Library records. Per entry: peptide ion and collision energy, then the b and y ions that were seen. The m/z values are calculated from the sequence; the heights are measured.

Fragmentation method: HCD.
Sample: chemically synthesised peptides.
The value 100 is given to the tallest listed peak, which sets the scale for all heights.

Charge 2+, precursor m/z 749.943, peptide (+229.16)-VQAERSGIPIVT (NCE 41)
'120.066': 5 <y1> | '219.134': 15 <y2> | '329.239': 43 <b1> | '429.271': 4 <y4> | '450.759': 8 <b6++>
'457.297': 32 <b2> | '479.269': 44 <b7++> | '528.334': 27 <b3> | '535.811': 35 <b8++> | '584.338': 100 <b9++>
'640.880': 37 <b10++> | '657.377': 35 <b4> | '690.414': 13 <b11++> | '813.478': 8 <b5> | '842.509': 17 <y8>
'957.531': 28 <b7> | '971.552': 5 <y9> | '1070.616': 37 <b8> | '1167.668': 5 <b9> | '1170.648': 25 <y11>
'1280.752': 21 <b10>

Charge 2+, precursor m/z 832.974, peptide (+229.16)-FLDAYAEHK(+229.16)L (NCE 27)
'377.239': 33 <b1> | '489.360': 28 <y2> | '490.323': 21 <b2> | '605.350': 100 <b3> | '626.419': 41 <y3>
'676.387': 16 <b4> | '767.427': 77 <b9++> | '826.498': 28 <y5> | '839.450': 19 <b5> | '910.487': 16 <b6>
'989.562': 12 <y6> | '1039.530': 23 <b7> | '1060.599': 50 <y7> | '1175.626': 16 <y8> | '1288.710': 13 <y9>

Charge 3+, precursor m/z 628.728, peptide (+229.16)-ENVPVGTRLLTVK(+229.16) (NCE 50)
'359.213': 46 <b1> | '376.276': 41 <y1> | '473.256': 100 <b2> | '475.344': 17 <y2> | '541.811': 2 <b8++>
'572.324': 72 <b3> | '576.392': 20 <y3> | '656.929': 1 <y10++> | '669.377': 8 <b4> | '689.476': 10 <y4>
'768.445': 11 <b5> | '802.560': 5 <y5> | '825.467': 7 <b6> | '926.514': 3 <b7> | '1312.851': 3 <y10>

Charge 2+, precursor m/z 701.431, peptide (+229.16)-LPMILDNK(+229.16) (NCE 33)
'343.254': 100 <b1> | '376.276': 6 <y1> | '440.307': 3 <b2> | '490.319': 40 <y2> | '530.307': 18 <y7++>
'571.348': 5 <b3> | '605.346': 13 <y3> | '684.432': 8 <b4> | '718.430': 14 <y4> | '797.516': 4 <b5>
'831.514': 7 <y5> | '912.543': 16 <b6> | '962.554': 4 <y6> | '1059.607': 84 <y7>

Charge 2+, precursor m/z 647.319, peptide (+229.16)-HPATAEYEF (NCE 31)
'166.086': 13 <y1> | '295.129': 2 <y2> | '318.687': 20 <b4++> | '354.206': 22 <b5++> | '367.229': 42 <b1>
'418.727': 86 <b6++> | '458.192': 2 <y3> | '500.258': 21 <b7++> | '535.319': 21 <b3> | '564.780': 9 <b8++>
'636.367': 17 <b4> | '707.404': 22 <b5> | '836.446': 100 <b6> | '999.510': 29 <b7> | '1128.552': 10 <b8>

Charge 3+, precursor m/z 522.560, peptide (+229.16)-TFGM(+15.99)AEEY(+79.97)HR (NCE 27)
'175.119': 38 <y1> | '278.107': 18 <y3++> | '312.178': 18 <y2> | '342.629': 16 <y4++> | '407.150': 31 <y5++>
'442.669': 47 <y6++> | '535.308': 100 <b3> | '555.208': 39 <y3> | '682.343': 78 <b4> | '684.250': 74 <y4>
'753.380': 38 <b5> | '813.293': 31 <y5> | '882.423': 12 <b6> | '884.330': 33 <y6>

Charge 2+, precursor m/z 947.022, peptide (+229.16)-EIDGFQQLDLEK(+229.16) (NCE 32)
'359.213': 37 <b1> | '376.276': 42 <y1> | '472.297': 22 <b2> | '505.318': 19 <y2> | '587.324': 100 <b3>
'618.402': 63 <y3> | '644.345': 13 <b4> | '733.429': 25 <y4> | '791.414': 20 <b5> | '846.513': 18 <y5>
'919.472': 20 <b6> | '974.572': 15 <y6> | '1047.531': 19 <b7> | '1102.631': 12 <y7> | '1160.615': 12 <b8>
'1249.699': 5 <y8> | '1275.642': 38 <b9> | '1306.720': 51 <y9> | '1388.726': 8 <b10> | '1421.747': 15 <y10>
'1517.769': 12 <b11> | '1534.831': 11 <y11>

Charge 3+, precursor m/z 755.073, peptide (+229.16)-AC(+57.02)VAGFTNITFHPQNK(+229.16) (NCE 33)
'301.207': 4 <b1> | '358.219': 16 <y4++> | '376.276': 23 <y1> | '426.748': 9 <y5++> | '461.238': 5 <b2>
'490.319': 12 <y2> | '500.282': 3 <y6++> | '550.806': 3 <y7++> | '560.306': 9 <b3> | '607.348': 2 <y8++>
'618.377': 9 <y3> | '631.344': 9 <b4> | '664.370': 2 <y9++> | '688.365': 13 <b5> | '715.430': 100 <y4>
'774.895': 7 <b12++> | '816.938': 2 <y12++> | '835.433': 14 <b6> | '852.489': 8 <y5> | '887.451': 2 <b14++>
'936.481': 6 <b7> | '999.557': 4 <y6> | '1050.524': 12 <b8> | '1100.605': 4 <y7> | '1163.608': 4 <b9>
'1264.656': 5 <b10> | '1411.724': 4 <b11>

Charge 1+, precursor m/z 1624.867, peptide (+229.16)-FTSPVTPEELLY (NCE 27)
'377.239': 4 <b1> | '478.286': 7 <b2> | '565.318': 20 <b3> | '761.440': 34 <b5> | '763.387': 10 <y6>
'862.487': 100 <b6> | '864.435': 5 <y7> | '1060.556': 18 <y9> | '1088.583': 16 <b8> | '1147.588': 5 <y10>
'1217.625': 33 <b9> | '1248.636': 3 <y11> | '1330.709': 49 <b10> | '1443.793': 81 <b11>

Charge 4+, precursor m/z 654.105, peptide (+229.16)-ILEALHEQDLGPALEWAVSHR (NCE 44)
'175.119': 52 <y1> | '312.178': 7 <y2> | '343.254': 37 <b1> | '399.210': 23 <y3> | '453.784': 25 <b6++>
'456.338': 15 <b2> | '498.278': 27 <y4> | '518.305': 30 <b7++> | '569.315': 41 <y5> | '582.335': 19 <b8++>
'585.381': 25 <b3> | '639.848': 100 <b9++> | '656.418': 44 <b4> | '696.390': 15 <b10++> | '724.901': 40 <b11++>
'755.395': 31 <y6> | '769.502': 57 <b5> | '773.427': 8 <b12++> | '808.946': 4 <b13++> | '884.437': 15 <y7>
'906.561': 9 <b6> | '997.521': 6 <y8> | '1035.604': 8 <b7> | '1278.689': 4 <b9>

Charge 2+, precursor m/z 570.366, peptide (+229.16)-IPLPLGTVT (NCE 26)
'120.066': 2 <y1> | '219.134': 15 <y2> | '343.254': 12 <b1> | '377.203': 2 <y4> | '553.391': 100 <b3>
'587.340': 7 <y6> | '763.528': 41 <b5> | '797.477': 1 <y8> | '820.549': 34 <b6> | '921.597': 66 <b7>
'1020.665': 2 <b8>

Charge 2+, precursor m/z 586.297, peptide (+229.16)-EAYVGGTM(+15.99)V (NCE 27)
'265.122': 73 <y2> | '366.169': 24 <y3> | '480.212': 12 <y5> | '579.281': 11 <y6> | '593.313': 40 <b3>
'692.382': 100 <b4> | '749.403': 46 <b5> | '806.425': 44 <b6> | '907.472': 76 <b7> | '1054.508': 10 <b8>

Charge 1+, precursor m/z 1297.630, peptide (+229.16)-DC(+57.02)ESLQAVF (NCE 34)
'166.086': 1 <y1> | '345.197': 23 <b1> | '505.228': 16 <b2> | '634.270': 47 <b3> | '721.302': 75 <b4>
'834.386': 51 <b5> | '962.445': 100 <b6> | '1033.482': 63 <b7> | '1132.551': 20 <b8>